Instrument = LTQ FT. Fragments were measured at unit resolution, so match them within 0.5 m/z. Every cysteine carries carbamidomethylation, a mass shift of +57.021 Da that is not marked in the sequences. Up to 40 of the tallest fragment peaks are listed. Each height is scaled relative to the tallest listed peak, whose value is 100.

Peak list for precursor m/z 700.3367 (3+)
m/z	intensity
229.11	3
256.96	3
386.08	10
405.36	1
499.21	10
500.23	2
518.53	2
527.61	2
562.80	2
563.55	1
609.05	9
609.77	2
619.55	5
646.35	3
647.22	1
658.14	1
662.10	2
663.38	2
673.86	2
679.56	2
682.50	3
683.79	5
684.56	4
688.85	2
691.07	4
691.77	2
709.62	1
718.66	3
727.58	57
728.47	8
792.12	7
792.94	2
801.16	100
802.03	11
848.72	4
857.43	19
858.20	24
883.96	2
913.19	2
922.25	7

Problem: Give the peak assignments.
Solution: 562.80 -> y9²⁺, 619.55 -> y10²⁺ +L, 683.79 -> y11²⁺ +E, 727.58 -> y12²⁺ +S, 801.16 -> y13²⁺ +F, 857.43 -> y14²⁺ +L, 922.25 -> y15²⁺ +E, 256.96 -> b2 +(-nh3)-CL, 386.08 -> b3 +E, 499.21 -> b4 +L, 646.35 -> b5 +F, 229.11 -> a2, 500.23 -> b4 M+1, 647.22 -> b5 M+1

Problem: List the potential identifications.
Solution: {"(-nh3)-CLELFSELAEDKENYKK": "99%"}

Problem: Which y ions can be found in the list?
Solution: y9, y10, y11, y12, y13, y14 and y15.

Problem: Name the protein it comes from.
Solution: Heat shock protein HSP 90-beta (HSP90AB1, P08238), residues 412 to 428.

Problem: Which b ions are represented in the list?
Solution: b2, b3, b4 and b5.